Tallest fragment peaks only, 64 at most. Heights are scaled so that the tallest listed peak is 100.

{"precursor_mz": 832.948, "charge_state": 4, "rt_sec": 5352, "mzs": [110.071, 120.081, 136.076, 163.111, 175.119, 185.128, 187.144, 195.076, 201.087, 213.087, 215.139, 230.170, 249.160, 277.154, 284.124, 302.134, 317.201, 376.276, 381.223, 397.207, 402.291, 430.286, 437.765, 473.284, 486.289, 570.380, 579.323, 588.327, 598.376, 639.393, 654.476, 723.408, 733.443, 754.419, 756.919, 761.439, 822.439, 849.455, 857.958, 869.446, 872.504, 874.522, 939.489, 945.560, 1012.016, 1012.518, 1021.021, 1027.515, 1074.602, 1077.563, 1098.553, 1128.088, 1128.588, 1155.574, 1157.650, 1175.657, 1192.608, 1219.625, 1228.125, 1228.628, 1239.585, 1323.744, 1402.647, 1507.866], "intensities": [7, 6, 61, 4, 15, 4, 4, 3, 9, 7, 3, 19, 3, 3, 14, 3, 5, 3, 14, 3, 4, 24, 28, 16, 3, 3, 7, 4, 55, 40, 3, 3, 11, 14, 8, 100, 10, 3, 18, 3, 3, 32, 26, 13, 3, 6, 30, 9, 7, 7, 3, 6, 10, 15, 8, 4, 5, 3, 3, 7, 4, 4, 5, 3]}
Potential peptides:
1. [+229.1629]-SIPAYLAETLYYAMK[+229.1629]GAGTDDHTLIR - 0.99
PTMs: a TMT 6/10/11-plex tag on the N-terminus and a TMT 6/10/11-plex tag on K15
Calculated mass: 3327.7579 Da
Bonds covered: 20 of 25
From protein: Annexin A5 (Anxa5, P48036)
Measured neutral mass: 3327.763 Da
Residues the ladder does not order: P3-A4, G18-T19, H22-I25
Peak annotations: 110.07 = immonium H; 136.08 = immonium Y; 175.12 = y1; 185.13 = internal LA; 187.14 = internal TL-CO; 201.09 = internal AE; 215.14 = internal TL; 230.17 = cleaved tag; 249.16 = internal YL-CO; 277.15 = internal YL; 284.12 = internal AET-H2O; 302.13 = internal AET; 317.20 = b1; 402.29 = a2; 430.29 = b2; 570.38 = a4; 598.38 = b4; 639.39 = y5; 723.41 = internal YAMK[+229.1629]; 733.44 = a5; 754.42 = y6; 756.92 = y12++; 761.44 = b5; 822.44 = y13++; 857.96 = y14++; 869.45 = y7; 874.52 = b6; 939.49 = y15++; 945.56 = b7; 1012.02 = y16-H2O++; 1012.52 = y16-H2O++ isotope; 1021.02 = y16++; 1027.52 = y9; 1074.60 = b8; 1077.56 = y17++; 1098.55 = y10; 1128.09 = y18++; 1128.59 = y18++ isotope; 1155.57 = y11; 1175.66 = b9; 1192.61 = y19++; 1228.13 = y20++; 1228.63 = y20++ isotope

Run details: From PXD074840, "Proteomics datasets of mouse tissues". Species: Mus musculus. Sample details: strain: C57BL/6N; sex: male and female mixed in TMT set. The protease used was trypsin. Peptides were fragmented with HCD and the spectra were recorded on Orbitrap Exploris 240.